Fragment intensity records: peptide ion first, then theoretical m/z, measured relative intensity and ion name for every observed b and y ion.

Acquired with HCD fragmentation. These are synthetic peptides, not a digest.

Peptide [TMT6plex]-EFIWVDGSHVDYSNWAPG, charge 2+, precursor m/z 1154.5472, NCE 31
173.092 22 y2
359.213 12 b1
506.281 20 b2
619.365 35 b3
650.830 53 b9^2+
700.364 25 b10^2+
757.878 100 b11^2+
805.445 23 b4
839.409 66 b12^2+
882.925 19 b13^2+
904.513 16 b5
939.947 82 b14^2+
1032.986 45 b15^2+
1068.505 31 b16^2+
1076.561 12 b7
1163.593 27 b8
1300.652 19 b9

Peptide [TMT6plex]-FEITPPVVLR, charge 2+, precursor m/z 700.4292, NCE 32
288.203 4 y2
377.239 29 b1
387.271 3 y3
506.281 49 b2
583.393 4 y5
619.365 36 b3
680.445 56 y6
720.413 100 b4
781.493 39 y7
817.466 2 b5
894.577 47 y8
1013.587 30 b7
1023.620 50 y9
1112.655 26 b8
1225.739 19 b9

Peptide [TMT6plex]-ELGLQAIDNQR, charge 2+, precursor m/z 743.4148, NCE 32
175.119 28 y1
303.178 6 y2
359.213 55 b1
417.220 100 y3
472.297 23 b2
529.318 25 b3
532.247 9 y4
642.402 24 b4
645.331 5 y5
716.369 12 y6
770.461 27 b5
841.498 26 b6
844.427 8 y7
954.582 10 b7
957.511 5 y8
1014.533 19 y9
1069.609 27 b8
1127.617 20 y10
1183.652 4 b9
1311.711 5 b10

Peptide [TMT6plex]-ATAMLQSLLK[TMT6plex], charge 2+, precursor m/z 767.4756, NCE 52
301.207 75 b1
376.276 33 y1
402.255 90 b2
473.292 100 b3
489.360 12 y2
602.444 3 y3
604.333 53 b4
717.417 14 b5
845.475 7 b6
932.507 2 b7

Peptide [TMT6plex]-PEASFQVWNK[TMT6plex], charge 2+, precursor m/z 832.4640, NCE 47
327.223 2 b1
376.276 44 y1
456.266 100 b2
490.319 31 y2
527.303 52 b3
614.335 63 b4
676.398 19 y3
761.403 29 b5
775.466 6 y4
889.462 40 b6
903.525 2 y5
988.530 6 b7

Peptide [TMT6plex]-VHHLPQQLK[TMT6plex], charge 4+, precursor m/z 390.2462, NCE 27
245.184 1 y2^2+
271.836 7 b5^3+
302.182 19 b3^2+
314.522 13 b6^3+
329.239 1 b1
357.208 2 b7^3+
358.724 46 b4^2+
376.276 100 y1
407.250 8 b5^2+
466.298 8 b2
471.280 44 b6^2+
489.360 27 y2
535.309 15 b7^2+
603.356 9 b3
617.418 3 y3
716.440 25 b4

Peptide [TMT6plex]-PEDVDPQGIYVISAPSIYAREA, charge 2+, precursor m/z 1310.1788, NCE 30
446.236 1 y4
456.266 7 b2
571.292 27 b3
609.299 2 y5
670.361 8 b4
722.383 1 y6
785.388 100 b5
906.468 10 y8
977.505 3 y9
1010.499 3 b7
1064.537 8 y10
1067.521 2 b8
1177.621 5 y11
1180.605 5 b9
1276.690 2 y12
1343.668 3 b10
1439.753 2 y13
1442.736 3 b11
1555.821 2 b12
1609.858 2 y15
1713.890 1 b14
1834.970 11 y17

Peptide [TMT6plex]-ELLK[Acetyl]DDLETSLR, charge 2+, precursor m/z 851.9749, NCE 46
175.119 62 y1
288.203 10 y2
359.213 100 b1
375.235 9 y3
472.297 51 b2
476.283 23 y4
585.381 30 b3
605.325 3 y5
718.409 26 y6
755.486 6 b4
833.436 11 y7
870.513 9 b5
948.463 2 y8
985.540 23 b6
1118.569 2 y9
1231.653 1 y10
1344.737 1 y11

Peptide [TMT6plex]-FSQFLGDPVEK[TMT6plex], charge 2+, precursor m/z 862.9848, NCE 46
376.276 66 y1
377.239 91 b1
464.271 78 b2
505.318 45 y2
592.329 100 b3
604.387 12 y3
701.440 63 y4
739.398 33 b4
816.466 1 y5
852.482 7 b5
873.488 2 y6
909.503 5 b6
986.572 1 y7
1024.530 14 b7

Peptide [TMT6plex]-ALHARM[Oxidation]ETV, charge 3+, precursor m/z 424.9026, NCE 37
110.071 88 Imm-H
118.086 20 y1
219.134 8 y2
276.179 28 b3^2+
301.207 58 b1
311.697 6 b4^2+
389.748 23 b5^2+
414.291 100 b2
463.266 3 b6^2+
527.787 12 b7^2+
551.350 8 b3
622.387 5 b4
722.350 4 y6

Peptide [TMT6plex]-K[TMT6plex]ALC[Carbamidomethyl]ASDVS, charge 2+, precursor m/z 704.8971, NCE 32
205.118 1 y2
466.294 9 b4^2+
501.812 7 b5^2+
545.328 6 b6^2+
587.428 2 b1
602.842 100 b7^2+
652.376 16 b8^2+
658.465 1 b2
771.549 1 b3
1204.676 2 b7